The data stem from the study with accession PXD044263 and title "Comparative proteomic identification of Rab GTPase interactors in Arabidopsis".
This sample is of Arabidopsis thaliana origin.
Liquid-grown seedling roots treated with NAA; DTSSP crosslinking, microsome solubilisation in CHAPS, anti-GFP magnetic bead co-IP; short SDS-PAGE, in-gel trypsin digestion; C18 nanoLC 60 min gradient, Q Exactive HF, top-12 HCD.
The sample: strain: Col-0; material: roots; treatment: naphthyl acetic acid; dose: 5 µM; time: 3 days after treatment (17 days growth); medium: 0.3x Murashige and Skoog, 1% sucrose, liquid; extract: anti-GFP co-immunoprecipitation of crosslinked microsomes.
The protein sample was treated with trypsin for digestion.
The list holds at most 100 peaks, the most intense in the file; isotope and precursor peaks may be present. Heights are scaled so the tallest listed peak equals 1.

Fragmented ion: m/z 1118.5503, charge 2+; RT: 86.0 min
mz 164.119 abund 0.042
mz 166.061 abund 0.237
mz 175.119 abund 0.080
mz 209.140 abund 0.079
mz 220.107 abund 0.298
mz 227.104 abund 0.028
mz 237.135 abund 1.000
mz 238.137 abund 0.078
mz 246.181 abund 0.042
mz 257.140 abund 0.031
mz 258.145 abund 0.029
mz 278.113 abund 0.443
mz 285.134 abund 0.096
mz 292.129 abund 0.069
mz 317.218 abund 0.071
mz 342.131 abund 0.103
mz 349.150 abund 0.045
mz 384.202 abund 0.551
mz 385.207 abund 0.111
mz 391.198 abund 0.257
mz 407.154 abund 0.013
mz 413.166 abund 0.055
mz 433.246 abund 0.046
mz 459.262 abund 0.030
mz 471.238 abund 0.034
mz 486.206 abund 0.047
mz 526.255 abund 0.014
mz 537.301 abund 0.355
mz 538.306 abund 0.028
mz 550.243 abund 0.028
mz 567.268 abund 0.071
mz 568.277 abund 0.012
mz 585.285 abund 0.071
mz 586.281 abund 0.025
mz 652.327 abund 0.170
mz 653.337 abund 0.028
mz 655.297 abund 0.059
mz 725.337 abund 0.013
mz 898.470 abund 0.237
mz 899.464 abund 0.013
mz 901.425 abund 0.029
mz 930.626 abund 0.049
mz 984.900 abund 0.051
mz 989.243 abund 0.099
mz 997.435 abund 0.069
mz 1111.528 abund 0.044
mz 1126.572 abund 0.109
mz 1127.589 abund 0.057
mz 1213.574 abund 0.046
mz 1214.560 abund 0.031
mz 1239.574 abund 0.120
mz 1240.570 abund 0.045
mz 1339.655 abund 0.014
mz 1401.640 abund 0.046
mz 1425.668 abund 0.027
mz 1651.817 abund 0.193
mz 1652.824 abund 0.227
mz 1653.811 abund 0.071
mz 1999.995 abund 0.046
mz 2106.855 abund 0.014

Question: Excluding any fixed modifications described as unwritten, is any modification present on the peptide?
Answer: No, none.

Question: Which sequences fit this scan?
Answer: VHFSNPEDAIEVFVDGYAVK, 99%

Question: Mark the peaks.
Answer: 209.140 -> a2 | 227.104 -> int(PE) | 237.135 -> b2 | 238.137 -> b2 iso1 | 246.181 -> y2 | 257.140 -> int(HF-CO) | 285.134 -> int(HF) | 292.129 -> int(GYA) | 317.218 -> y3 | 342.131 -> int(PED) | 349.150 -> int(FSN) | 384.202 -> b3 | 385.207 -> b3 iso1 | 391.198 -> int(GYAV) | 407.154 -> int(DGYA) | 413.166 -> int(PEDA) | 471.238 -> b4 | 486.206 -> int(HFSN) | 537.301 -> y5 | 538.306 -> y5 iso1 | 567.268 -> b5-H2O | 568.277 -> b5-H2O iso1 | 585.285 -> b5 | 652.327 -> y6 | 655.297 -> int(PEDAIE) | 898.470 -> y8 | 997.435 -> b9 | 1126.572 -> y10 | 1239.574 -> b11 | 1240.570 -> b11 iso1 | 1651.817 -> y15 | 1652.824 -> y15 iso1 | 1999.995 -> y18

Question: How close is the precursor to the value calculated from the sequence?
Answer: theoretical_mz=1118.5497; error=+0.6 ppm.

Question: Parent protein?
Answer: NADH dehydrogenase [ubiquinone] iron-sulfur protein 1, mitochondrial (EMB1467, Q9FGI6), residues 65 to 84 (not unique: other genes encoding it, 3).

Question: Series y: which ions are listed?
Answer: y2, y3, y5, y6, y8, y10, y15 and y18.

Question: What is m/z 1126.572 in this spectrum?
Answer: Assignment for m/z 1126.572: y10, i.e. the last 10 residues (EVFVDGYAVK), charge 1+.